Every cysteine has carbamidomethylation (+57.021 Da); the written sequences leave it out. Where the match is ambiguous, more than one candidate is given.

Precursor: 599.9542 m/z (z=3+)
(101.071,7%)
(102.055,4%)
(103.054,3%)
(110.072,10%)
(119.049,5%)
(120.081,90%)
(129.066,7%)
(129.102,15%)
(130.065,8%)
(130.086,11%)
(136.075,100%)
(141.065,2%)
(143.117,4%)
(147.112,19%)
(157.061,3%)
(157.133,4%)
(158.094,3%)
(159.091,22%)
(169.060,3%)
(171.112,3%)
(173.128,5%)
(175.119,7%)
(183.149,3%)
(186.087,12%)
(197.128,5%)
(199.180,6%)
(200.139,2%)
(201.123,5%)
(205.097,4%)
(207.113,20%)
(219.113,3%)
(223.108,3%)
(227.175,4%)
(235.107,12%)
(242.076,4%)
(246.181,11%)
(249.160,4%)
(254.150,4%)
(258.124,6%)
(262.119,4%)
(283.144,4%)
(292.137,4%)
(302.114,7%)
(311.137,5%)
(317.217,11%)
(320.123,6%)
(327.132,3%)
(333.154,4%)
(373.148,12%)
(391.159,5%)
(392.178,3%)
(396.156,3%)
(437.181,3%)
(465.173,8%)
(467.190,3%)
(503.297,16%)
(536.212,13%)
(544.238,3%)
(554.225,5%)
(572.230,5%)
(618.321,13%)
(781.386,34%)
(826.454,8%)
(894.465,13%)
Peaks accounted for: 147.11 -> y1+ +K | 246.18 -> y2+ +V | 317.22 -> y3+ +A | 503.30 -> y4+ +W | 618.32 -> y5+ +D | 781.39 -> y6+ +Y | 894.47 -> y7+ +L | 235.11 -> b2+ +YA | 572.23 -> b5+ +SSY | 129.10 -> y1-H2O+ | 130.09 -> y1-NH3+ | 391.16 -> b4-H2O+ | 554.23 -> b5-H2O+ | 207.11 -> a2+ | 544.24 -> a5+ | 143.12 -> internal AV-CO | 171.11 -> internal AV | 186.09 -> internal GQ | 205.10 -> internal FG | 258.12 -> internal WA | 283.14 -> internal YF-CO | 302.11 -> internal DW | 311.14 -> internal YF | 333.15 -> internal FGQ | 373.15 -> internal DWA | 392.18 -> internal LYD | 465.17 -> internal YDW | 536.21 -> internal YDWA | 101.07 -> immonium Q | 120.08 -> immonium F | 136.08 -> immonium Y | 159.09 -> immonium W
Proposed peptide: YASSYFGQLYDWAVK
Match probability: 99%
Molecular formula: C87H116N18O24
Mass error: -0.1 ppm
Share of listed intensity explained: 78%
Backbone bonds with an ion: 9 of 14
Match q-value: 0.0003

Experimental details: Digestion protease: trypsin. MS used: Q Exactive. These are deconvoluted peaks, so an ion of higher charge, the precursor included, can appear at its 1+ m/z.